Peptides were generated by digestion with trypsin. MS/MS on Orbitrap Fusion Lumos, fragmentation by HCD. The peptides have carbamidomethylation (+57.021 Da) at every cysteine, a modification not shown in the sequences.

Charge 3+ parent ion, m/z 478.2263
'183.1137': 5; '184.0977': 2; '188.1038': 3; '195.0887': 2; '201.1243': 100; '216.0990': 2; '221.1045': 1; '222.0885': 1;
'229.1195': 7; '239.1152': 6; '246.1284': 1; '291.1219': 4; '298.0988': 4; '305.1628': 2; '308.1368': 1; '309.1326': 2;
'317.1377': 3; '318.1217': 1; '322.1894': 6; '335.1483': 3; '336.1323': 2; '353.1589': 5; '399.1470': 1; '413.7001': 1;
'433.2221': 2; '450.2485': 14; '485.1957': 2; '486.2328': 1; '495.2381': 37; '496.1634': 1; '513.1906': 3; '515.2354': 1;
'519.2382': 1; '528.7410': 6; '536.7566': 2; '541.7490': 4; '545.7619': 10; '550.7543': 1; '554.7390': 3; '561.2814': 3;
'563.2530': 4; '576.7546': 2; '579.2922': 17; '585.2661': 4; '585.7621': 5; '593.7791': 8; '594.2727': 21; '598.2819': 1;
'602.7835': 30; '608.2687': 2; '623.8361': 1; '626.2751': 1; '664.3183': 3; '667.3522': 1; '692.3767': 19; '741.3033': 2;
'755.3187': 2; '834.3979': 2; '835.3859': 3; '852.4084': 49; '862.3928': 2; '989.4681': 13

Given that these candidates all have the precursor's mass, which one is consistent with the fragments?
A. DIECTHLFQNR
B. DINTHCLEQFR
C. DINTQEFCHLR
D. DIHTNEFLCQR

B

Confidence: 0.99
Peak annotations:
- 188.1038: NT-CO internal
- 201.1243: a2
- 216.0990: NT internal
- 221.1045: TH-H2O internal
- 229.1195: b2
- 239.1152: TH internal
- 298.0988: HC internal
- 305.1628: y2-NH3
- 322.1894: y2
- 335.1483: NTH-H2O internal
- 353.1589: NTH internal
- 399.1470: THC internal
- 433.2221: y3-NH3
- 450.2485: y3
- 486.2328: y7-H2O^2
- 495.2381: y7^2
- 513.1906: NTHC internal
- 536.7566: y8-H2O^2
- 545.7619: y8^2
- 561.2814: y4-H2O
- 579.2922: y4
- 593.7791: y9-H2O^2
- 594.2727: y9-NH3^2
- 602.7835: y9^2
- 692.3767: y5
- 741.3033: b6
- 834.3979: y6-H2O
- 835.3859: y6-NH3
- 852.4084: y6
- 989.4681: y7